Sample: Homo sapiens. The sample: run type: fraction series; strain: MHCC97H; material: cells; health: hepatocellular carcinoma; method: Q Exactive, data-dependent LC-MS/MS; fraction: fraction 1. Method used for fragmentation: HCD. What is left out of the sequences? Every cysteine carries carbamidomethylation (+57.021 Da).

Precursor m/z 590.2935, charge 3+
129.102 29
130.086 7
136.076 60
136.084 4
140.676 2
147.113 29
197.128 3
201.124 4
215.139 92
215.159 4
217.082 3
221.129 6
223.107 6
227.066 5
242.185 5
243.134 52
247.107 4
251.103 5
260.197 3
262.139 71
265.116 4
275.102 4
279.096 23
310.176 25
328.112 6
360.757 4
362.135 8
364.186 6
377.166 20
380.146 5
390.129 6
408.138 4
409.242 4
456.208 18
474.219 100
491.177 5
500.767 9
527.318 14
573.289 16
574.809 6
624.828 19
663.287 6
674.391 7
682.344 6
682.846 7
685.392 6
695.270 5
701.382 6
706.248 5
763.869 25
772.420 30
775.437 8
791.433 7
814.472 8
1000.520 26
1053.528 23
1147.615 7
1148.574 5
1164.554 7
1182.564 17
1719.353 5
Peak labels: 129.102 y_1-H2O; 130.086 y_1-NH3; 136.076 imm Y; 147.113 y_1; 197.128 int VP; 215.139 a_2; 217.082 int DT; 242.185 int LK; 243.134 b_2; 251.103 int YD-CO; 262.139 y_2; 279.096 int YD; 328.112 int PN[Deamidated]D; 362.135 int YDT-H2O; 377.166 y_3; 380.146 int YDT; 390.129 int EYD-H2O; 408.138 int EYD; 456.208 y_4-H2O; 474.219 y_4; 500.767 y_9 2+; 573.289 y_5; 624.828 y_11 2+; 682.344 y_12 2+; 682.846 y_12 2+ isotope; 701.382 y_6; 763.869 y_13 2+; 814.472 y_7; 1000.520 y_9
Possible identities: {"IEYDTFGELKVPN[Deamidated]DK": "confident"}
Mods: deamidation on N13
Molecular formula: C80H121N17O28
Matched intensity: 73%
Protein: Fumarate hydratase, mitochondrial (FH, P07954)
Residues: 52-66
Neutral mass: 1767.859 Da
Order not shown by the fragments: I1-E2, T5-F6, G7-E8